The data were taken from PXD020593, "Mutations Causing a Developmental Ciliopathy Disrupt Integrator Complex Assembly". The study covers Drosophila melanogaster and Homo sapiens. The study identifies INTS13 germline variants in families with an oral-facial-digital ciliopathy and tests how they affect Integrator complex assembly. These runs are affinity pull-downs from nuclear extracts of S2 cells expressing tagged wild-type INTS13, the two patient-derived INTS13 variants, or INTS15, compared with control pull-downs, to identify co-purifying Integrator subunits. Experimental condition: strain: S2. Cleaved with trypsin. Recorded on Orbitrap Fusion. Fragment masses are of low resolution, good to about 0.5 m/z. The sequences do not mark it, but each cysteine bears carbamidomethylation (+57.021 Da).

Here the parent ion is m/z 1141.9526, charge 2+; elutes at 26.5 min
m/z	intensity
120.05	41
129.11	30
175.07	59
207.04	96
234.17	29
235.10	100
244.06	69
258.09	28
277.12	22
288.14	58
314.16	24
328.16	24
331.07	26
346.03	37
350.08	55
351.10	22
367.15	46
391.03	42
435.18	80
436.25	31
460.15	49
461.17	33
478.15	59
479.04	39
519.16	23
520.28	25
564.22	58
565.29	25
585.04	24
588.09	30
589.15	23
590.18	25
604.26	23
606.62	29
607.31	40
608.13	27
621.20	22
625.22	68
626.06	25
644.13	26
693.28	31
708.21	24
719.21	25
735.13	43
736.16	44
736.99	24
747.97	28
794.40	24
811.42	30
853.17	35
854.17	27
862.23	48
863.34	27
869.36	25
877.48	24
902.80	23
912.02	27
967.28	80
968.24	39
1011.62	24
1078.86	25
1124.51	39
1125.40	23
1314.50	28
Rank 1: SFDQFETDGCENCEEFLR
Match probability: 0.99
Formula: C95H135N25O37S2; Monoisotopic mass: 2281.8892 Da; Explained intensity: 43%; Bonds covered: 10 of 17; From protein: Transcription elongation factor SPT4 (spt4, Q9TVQ5); Position in protein: 24-41; Observed mass: 2281.891 Da; Residues the ladder does not order: S1-F2, E6-E11, N12-C13
Interpreted peaks:
120.05	41	imm(F)
129.11	30	?
175.07	59	y1
207.04	96	a2
234.17	29	?
235.10	100	b2
244.06	69	?
258.09	28	?
277.12	22	?
288.14	58	y2
314.16	24	?
328.16	24	?
331.07	26	?
346.03	37	?
350.08	55	b3
351.10	22	?
367.15	46	?
391.03	42	?
435.18	80	y3
436.25	31	y3 iso1
460.15	49	b4-H2O
461.17	33	?
478.15	59	b4
479.04	39	?
519.16	23	?
520.28	25	?
564.22	58	y4
565.29	25	y4 iso1
585.04	24	?
588.09	30	?
589.15	23	?
590.18	25	?
604.26	23	?
606.62	29	?
607.31	40	?
608.13	27	?
621.20	22	?
625.22	68	b5
626.06	25	b5 iso1
644.13	26	?
693.28	31	y5
708.21	24	?
719.21	25	?
735.13	43	?
736.16	44	b6-H2O
736.99	24	b6-H2O iso1
747.97	28	?
794.40	24	?
811.42	30	?
853.17	35	?
854.17	27	?
862.23	48	?
863.34	27	?
869.36	25	?
877.48	24	?
902.80	23	?
912.02	27	?
967.28	80	y7
968.24	39	y7 iso1
1011.62	24	?
1078.86	25	?
1124.51	39	?
1125.40	23	?
1314.50	28	?